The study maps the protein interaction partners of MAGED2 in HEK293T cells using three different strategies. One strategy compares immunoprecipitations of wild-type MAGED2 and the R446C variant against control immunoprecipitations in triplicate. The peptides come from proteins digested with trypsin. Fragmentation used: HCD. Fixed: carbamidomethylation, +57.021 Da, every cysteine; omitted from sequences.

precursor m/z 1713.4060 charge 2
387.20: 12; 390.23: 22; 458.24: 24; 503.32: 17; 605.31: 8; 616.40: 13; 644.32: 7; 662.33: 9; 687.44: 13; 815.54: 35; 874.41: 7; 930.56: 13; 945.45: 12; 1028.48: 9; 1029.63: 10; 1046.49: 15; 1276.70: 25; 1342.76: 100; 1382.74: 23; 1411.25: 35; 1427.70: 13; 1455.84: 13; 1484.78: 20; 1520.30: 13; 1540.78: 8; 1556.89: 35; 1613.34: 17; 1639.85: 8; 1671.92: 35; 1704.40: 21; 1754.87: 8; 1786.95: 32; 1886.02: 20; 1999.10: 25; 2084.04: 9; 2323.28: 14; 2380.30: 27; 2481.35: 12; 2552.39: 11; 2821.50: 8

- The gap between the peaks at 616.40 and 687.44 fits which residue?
  The observed gap, 71.04, agrees with the residue mass of alanine (A), 71.04.

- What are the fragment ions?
  390.23 y4
503.32 y5 +L
616.40 y6 +L
687.44 y7 +A
815.54 y8 +K
930.56 y9 +D
1029.63 y10 +V
1342.76 y13 +PSE
1455.84 y14 +L
1556.89 y15 +T
1671.92 y16 +D
1786.95 y17 +D
1886.02 y18 +V
1999.10 y19 +L
2323.28 y22 +PNI
2380.30 y23 +G
2481.35 y24 +T
2552.39 y25 +A
1276.70 y25++
1382.74 y27++ +PD
2821.50 y28 +G
1411.25 y28++
1484.78 y29++ +F
1520.30 y30++ +A
1613.34 y31++ +W
387.20 b3 +SIW
458.24 b4 +A
605.31 b5 +F
662.33 b6 +G
874.41 b8 +PD
945.45 b9 +A
1046.49 b10 +T
1427.70 b14
1540.78 b15 +L
1639.85 b16 +V
1754.87 b17 +D
2084.04 b20 +DTL
644.32 b6-H2O
1028.48 b10-H2O
1704.40 precursor-H2O++

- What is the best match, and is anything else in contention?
  SIWAFGPDATGPNILVDDTLPSEVDKALLGSVK - 0.99

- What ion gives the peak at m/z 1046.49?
  For m/z 1046.49, the assignment is b10: the first 10 residues (SIWAFGPDAT), charge 1+.

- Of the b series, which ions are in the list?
  b3, b4, b5, b6, b8, b9, b10, b14, b15, b16, b17 and b20.

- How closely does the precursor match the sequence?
  By calculation the m/z is 1713.3956, which means an error of +6.1 ppm.